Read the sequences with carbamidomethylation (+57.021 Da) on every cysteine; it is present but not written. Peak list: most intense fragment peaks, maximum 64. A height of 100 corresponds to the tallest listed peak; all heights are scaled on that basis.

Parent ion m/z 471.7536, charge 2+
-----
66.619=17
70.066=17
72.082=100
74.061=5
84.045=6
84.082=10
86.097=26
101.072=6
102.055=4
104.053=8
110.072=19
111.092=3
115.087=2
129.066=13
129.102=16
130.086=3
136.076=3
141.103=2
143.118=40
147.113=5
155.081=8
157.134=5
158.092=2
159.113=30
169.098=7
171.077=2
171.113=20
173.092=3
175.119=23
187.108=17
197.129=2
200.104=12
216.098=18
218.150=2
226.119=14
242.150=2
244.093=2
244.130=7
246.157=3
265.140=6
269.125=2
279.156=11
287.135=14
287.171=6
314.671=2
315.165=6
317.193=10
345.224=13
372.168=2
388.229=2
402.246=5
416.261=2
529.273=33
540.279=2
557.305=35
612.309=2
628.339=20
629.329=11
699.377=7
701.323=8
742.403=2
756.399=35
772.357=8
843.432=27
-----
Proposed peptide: VSGAAPDVAR (high, 99%)
Elemental formula: C39H67N13O14 | Precursor error: -0.4 ppm
Assigned peaks: y1 175.119, y2 246.157, y3 345.224, y5 557.305, y5^2 279.156, y6 628.339, y6^2 314.671, y7 699.377, y8 756.399, y9 843.432, b2 187.108, b3 244.130, b4 315.165, y1-NH3 158.092, y5-NH3 540.279, b2-H2O 169.098, b3-H2O 226.119, a2 159.113, a4 287.171, GA-CO internal 101.072, GA internal 129.066, VA-CO internal 143.118, VA internal 171.113, GAA internal 200.104, SGA internal 216.098, SGAA internal 287.135, Imm-P 70.066, Imm-V 72.082

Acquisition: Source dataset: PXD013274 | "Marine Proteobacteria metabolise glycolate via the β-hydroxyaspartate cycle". Material from Paracoccus denitrificans PD1222 was analysed. Proteolytic enzyme: trypsin. Instrument used: Q Exactive.